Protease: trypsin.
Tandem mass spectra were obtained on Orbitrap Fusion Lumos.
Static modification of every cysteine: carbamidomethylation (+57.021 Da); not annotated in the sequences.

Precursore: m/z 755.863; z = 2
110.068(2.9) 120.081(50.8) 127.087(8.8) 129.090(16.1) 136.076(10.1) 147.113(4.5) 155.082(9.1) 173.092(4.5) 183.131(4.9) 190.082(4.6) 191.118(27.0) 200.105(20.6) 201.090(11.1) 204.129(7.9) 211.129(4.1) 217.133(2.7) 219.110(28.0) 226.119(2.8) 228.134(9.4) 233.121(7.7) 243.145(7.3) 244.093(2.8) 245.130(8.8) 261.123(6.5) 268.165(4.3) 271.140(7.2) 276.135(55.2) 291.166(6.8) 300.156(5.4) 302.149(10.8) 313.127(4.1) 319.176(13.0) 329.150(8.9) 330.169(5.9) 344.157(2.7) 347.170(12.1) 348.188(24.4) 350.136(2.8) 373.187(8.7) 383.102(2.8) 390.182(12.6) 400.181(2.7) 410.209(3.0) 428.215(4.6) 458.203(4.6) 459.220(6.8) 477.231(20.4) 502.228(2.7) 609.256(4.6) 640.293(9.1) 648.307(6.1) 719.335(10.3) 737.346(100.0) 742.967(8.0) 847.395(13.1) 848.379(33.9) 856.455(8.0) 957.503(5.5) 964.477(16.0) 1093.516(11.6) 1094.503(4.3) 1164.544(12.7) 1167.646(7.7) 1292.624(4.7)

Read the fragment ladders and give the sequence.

Precursor (2+) at m/z 755.863: neutral mass 1509.711 Da.

y series (read from the C-terminus; start 19.018, water plus a proton):
y1 147.113: +128.095 = K
y3 291.166: +144.053 = a gap consistent with G + S
y4 348.188: +57.022 = G
y5 477.231: +129.043 = E
y6 640.293: +163.062 = Y
y7 737.346: +97.053 = P
y9 964.477: +227.131 = a gap consistent with A + R, or L/I + N, or Q + V
y10 1093.516: +129.039 = E
y11 1164.544: +71.028 = A
Delta mass, final y ion to intact peptide (MH+): 346.17 = residues left unassigned

b series, reading in from the N-terminus, initial value a proton (1.007):
b2 219.110: +218.103 = a gap consistent with A + F
b3 276.135: +57.025 = G
b4 347.170: +71.035 = A

From these steps alone: [218.103]GAAE[227.131]PYEG[144.053]K.

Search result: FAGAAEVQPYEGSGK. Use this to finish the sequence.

218.103: FA, 218.106 by calculation
227.131: VQ, 227.127 by calculation
144.053: SG, 144.053 by calculation
Its calculated mass is 1509.710 Da, and the precursor gives 1509.711.

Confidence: almost certain, 99%
Ion assignments: 120.081 imm(F); 136.076 imm(Y); 147.113 y1; 191.118 a2; 200.105 internal-AGA; 219.110 b2; 226.119 internal-QP; 228.134 internal-VQ; 261.123 internal-PY; 271.140 internal-AGAA; 276.135 b3; 291.166 y3; 300.156 internal-AEV; 319.176 a4; 347.170 b4; 348.188 y4; 350.136 internal-YEG; 428.215 internal-AEVQ; 459.220 y5-H2O; 477.231 y5; 640.293 y6; 719.335 y7-H2O; 737.346 y7; 847.395 y8-H2O; 848.379 y8-NH3; 964.477 y9; 1093.516 y10; 1164.544 y11; 1292.624 y13